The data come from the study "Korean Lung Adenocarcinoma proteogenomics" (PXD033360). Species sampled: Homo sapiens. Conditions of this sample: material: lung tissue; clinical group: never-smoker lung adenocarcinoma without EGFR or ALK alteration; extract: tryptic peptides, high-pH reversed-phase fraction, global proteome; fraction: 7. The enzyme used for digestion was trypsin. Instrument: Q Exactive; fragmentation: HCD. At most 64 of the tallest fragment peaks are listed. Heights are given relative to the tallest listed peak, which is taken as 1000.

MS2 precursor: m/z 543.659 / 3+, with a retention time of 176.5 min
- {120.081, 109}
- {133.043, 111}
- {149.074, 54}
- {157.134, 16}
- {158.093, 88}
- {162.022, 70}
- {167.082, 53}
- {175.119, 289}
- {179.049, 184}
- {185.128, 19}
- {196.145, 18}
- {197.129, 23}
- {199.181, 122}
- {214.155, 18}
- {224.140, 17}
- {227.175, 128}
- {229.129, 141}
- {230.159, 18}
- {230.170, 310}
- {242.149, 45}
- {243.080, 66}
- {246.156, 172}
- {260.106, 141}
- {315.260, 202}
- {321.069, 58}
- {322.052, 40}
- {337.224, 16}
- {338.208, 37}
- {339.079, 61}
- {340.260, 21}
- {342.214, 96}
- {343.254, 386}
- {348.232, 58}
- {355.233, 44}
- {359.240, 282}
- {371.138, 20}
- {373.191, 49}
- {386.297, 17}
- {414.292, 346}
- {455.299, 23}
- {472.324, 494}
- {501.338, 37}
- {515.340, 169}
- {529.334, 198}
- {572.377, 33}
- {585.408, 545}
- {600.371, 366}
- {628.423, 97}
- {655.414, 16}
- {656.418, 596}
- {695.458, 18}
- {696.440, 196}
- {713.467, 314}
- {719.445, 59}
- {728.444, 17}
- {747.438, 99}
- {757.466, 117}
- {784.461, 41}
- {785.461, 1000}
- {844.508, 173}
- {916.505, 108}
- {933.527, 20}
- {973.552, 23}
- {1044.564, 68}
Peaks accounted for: internal LA-28 at 157.134, y1-17 at 158.093, y1 at 175.119, internal LA at 185.128, internal LL-28 at 199.181, internal QL-28 at 214.155, internal LL at 227.175, y2-17 at 229.129, tag ion at 230.170, internal QL at 242.149, y2 at 246.156, internal MQ at 260.106, a1 at 315.260, internal LLL at 340.260, y3-17 at 342.214, b1 at 343.254, internal QLL at 355.233, y3 at 359.240, internal MQL at 373.191, a2 at 386.297, b2 at 414.292, y4-17 at 455.299, y4 at 472.324, a3 at 515.340, y5 at 585.408, a4 at 628.423, b4 at 656.418, y6-17 at 696.440, y6 at 713.467, a5 at 757.466, b5 at 785.461, y7 at 844.508, b6 at 916.505, y8 at 973.552, b7 at 1044.564
Best hit: [TMT6plex]-IAELEMQLLLAR (secure)
Molecular formula: C70[13C]4H130N17[15N]O20S
Intensity explained: 78%
From protein: Sterol 26-hydroxylase, mitochondrial (CYP27A1, Q02318)
Measured neutral mass: 1627.955 Da